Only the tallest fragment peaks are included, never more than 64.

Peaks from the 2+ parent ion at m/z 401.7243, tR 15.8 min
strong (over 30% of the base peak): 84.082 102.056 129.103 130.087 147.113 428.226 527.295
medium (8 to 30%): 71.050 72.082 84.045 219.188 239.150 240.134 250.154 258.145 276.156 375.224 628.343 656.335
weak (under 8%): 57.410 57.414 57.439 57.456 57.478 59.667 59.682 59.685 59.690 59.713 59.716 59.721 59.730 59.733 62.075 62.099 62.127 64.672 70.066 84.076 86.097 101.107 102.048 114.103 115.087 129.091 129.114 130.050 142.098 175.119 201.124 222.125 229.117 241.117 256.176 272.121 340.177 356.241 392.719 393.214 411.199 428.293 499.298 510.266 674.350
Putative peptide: VRGDVEK (90%)
Elemental formula: C33H59N11O12; Calculated monoisotopic mass: 801.4345 Da; Precursor error: -0.5 ppm; Intensity explained: 83%; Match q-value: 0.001; Neutral mass: 801.434 Da
Identified fragments:
147.113 y1 +K
276.156 y2 +E
375.224 y3 +V
256.176 b2 +VR
428.226 b4 +GD
527.295 b5 +V
656.335 b6 +E
129.103 y1-H2O
130.087 y1-NH3
258.145 y2-H2O
239.150 b2-NH3
411.199 b4-NH3
510.266 b5-NH3
499.298 a5
628.343 a6
392.719 prec-H2O^2
393.214 prec-NH3^2
201.124 internal VE-CO
229.117 internal VE
72.082 imm(V)
84.045 imm(E-H2O)
84.082 imm(K-NH3)
101.107 imm(K)
102.056 imm(E)
129.114 imm(R)

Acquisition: The sample was prepared from Drosophila melanogaster. The sample: material: flight muscle. The peptides result from digestion with trypsin. Measured on Q Exactive HF (HCD).